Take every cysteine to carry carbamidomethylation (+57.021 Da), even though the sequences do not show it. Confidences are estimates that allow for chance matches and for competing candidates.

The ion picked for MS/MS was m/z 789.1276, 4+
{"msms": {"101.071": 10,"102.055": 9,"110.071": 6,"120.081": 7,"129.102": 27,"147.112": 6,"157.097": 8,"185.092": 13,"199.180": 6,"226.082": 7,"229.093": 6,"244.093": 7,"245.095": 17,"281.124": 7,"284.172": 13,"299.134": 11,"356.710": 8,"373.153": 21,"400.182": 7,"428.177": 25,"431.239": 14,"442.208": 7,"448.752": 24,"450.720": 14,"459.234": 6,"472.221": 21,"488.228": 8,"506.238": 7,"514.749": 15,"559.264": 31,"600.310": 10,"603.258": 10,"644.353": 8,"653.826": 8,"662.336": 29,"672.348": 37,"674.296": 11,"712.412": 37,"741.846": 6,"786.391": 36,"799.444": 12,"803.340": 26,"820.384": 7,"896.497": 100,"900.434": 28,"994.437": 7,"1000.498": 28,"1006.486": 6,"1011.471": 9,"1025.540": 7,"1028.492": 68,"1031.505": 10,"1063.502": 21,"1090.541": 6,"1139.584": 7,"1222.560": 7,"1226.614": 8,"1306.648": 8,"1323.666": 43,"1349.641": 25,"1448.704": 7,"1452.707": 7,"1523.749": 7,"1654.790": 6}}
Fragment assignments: y8 = 896.50, b9 = 1028.49, y12 = 1323.67, b6 = 672.35, y6 = 712.41, b7 = 786.39, b5 = 559.26, y12^2+ = 662.34, b8 = 900.43, a9 = 1000.50, y1-H2O = 129.10, int EPSN = 428.18, y8^2+ = 448.75, int QPM[Oxidation] = 373.15, int PM[Oxidation]QV = 472.22, y19^2+ = 1063.50, int PM[Oxidation] = 245.10, b9^2+ = 514.75, b8^2+ = 450.72, y3 = 431.24, int PS = 185.09, y2 = 284.17, y7 = 799.44, int PSN = 299.13, int PM[Oxidation]QVMA = 674.30, int PM[Oxidation]QVM = 603.26, y19-CH4SO^2+ = 1031.51, imm. Q = 101.07, imm. E = 102.06, b9-NH3 = 1011.47, y12-NH3 = 1306.65, y12-NH3^2+ = 653.83, a6 = 644.35, int PS-CO = 157.10, y11 = 1226.61, b4 = 488.23, y6^2+ = 356.71, y13 = 1452.71, b8-NH3^2+ = 442.21, int PSN-H2O = 281.12, b9-NH3^2+ = 506.24, y10 = 1139.58, y14 = 1523.75, int NE = 244.09, imm. F = 120.08, y9 = 1025.54, int NE-H2O = 226.08, y1 = 147.11, imm. H = 110.07, b13-NH3^2+ = 741.85, y15 = 1654.79, int NN = 229.09
Interpretation: MREAALNNQPM[Oxidation]QVMAEPSNEPSPALFHK
Certainty: 0.80
Could also be: MREAALNNQPMQVM[Oxidation]AEPSNEPSPALFHK (prob. 0.15)
These differ only in where the modification sits.
Source protein: Histone-lysine N-methyltransferase SMYD1 (SMYD1, Q8NB12)
Location: 461-488

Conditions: Sample origin: Homo sapiens. Recorded for this sample: material: right atrium biopsy; clinical group: mitral valve regurgitation; fraction: 12. Digestion enzyme: trypsin. How were the spectra acquired? On Q Exactive, using HCD.